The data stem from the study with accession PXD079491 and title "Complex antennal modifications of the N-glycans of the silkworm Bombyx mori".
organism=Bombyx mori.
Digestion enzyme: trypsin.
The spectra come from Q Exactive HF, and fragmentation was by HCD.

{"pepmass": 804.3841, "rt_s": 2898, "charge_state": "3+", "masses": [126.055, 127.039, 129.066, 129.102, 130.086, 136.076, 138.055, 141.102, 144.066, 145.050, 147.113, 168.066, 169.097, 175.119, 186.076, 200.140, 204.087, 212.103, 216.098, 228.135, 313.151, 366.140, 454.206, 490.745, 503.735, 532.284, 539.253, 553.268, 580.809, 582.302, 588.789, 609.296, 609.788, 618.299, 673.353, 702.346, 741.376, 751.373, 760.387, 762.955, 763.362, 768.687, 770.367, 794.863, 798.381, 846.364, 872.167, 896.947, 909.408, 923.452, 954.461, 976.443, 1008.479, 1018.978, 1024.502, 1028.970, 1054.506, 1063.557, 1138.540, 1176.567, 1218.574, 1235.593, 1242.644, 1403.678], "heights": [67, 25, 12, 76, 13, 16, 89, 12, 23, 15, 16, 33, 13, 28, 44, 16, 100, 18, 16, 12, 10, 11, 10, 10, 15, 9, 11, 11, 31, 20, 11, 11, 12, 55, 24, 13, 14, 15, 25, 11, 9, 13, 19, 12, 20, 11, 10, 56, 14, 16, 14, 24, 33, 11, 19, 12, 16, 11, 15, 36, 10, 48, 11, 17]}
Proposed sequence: TNTHKPDDVPAPNTYSPDKADK (confidence 99%)
Chemical formula: C103H159N29O38; Calculated monoisotopic mass: 2410.1401 Da; Share of listed intensity explained: 40%; Backbone bonds with an ion: 13 of 21; Precursor neutral mass: 2410.130 Da
Matched peaks:
147.113	y1
673.353	y6
760.387	y7
923.452	y8
1024.502	y9
1138.540	y10
1235.593	y11
618.299	y11^2
1403.678	y13
702.346	y13^2
216.098	b2
454.206	b4
582.302	b5
909.408	b8
1008.479	b9
553.268	b10^2
1176.567	b11
588.789	b11^2
129.102	y1-H2O
130.086	y1-NH3
1218.574	y11-NH3
609.296	y11-H2O^2
609.788	y11-NH3^2
798.381	precursor-H2O^3
313.151	int PNT
136.076	Y immonium